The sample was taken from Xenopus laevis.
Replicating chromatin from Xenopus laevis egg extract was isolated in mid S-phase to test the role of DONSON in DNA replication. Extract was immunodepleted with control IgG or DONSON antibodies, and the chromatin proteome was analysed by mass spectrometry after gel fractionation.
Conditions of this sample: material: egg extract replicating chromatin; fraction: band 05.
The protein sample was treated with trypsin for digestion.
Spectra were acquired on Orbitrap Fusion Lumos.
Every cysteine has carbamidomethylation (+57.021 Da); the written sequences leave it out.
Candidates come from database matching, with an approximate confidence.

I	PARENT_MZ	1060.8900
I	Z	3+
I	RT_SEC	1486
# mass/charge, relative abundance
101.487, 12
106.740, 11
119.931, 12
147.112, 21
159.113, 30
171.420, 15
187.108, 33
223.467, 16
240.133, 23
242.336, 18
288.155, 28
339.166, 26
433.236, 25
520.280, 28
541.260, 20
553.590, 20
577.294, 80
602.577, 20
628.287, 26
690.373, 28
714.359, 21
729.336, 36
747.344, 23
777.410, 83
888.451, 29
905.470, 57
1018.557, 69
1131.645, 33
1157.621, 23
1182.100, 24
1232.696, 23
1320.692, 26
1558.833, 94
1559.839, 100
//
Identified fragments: [(147.112, "y1 +K"), (433.236, "y4 +GQT"), (520.280, "y5 +S"), (577.294, "y6 +G"), (690.373, "y7 +L"), (777.410, "y8 +S"), (905.470, "y9 +Q"), (1018.557, "y10 +L"), (1131.645, "y11 +L"), (1232.696, "y12 +T"), (1558.833, "y16"), (187.108, "b2 +SV"), (288.155, "b3 +T"), (888.451, "y9-NH3"), (747.344, "b8-H2O"), (1157.621, "b12-H2O"), (159.113, "a2"), (240.133, "internal PAA"), (1559.839, "y16 isotope")]
Likeliest peptide: SVTSTSTTPSLISSATTPAASTLLQSLGSGQTK - 90%
Modified residues: none
Theoretical neutral mass: 3179.6409 Da
Matched intensity: 73%
Bonds covered: 13 of 32
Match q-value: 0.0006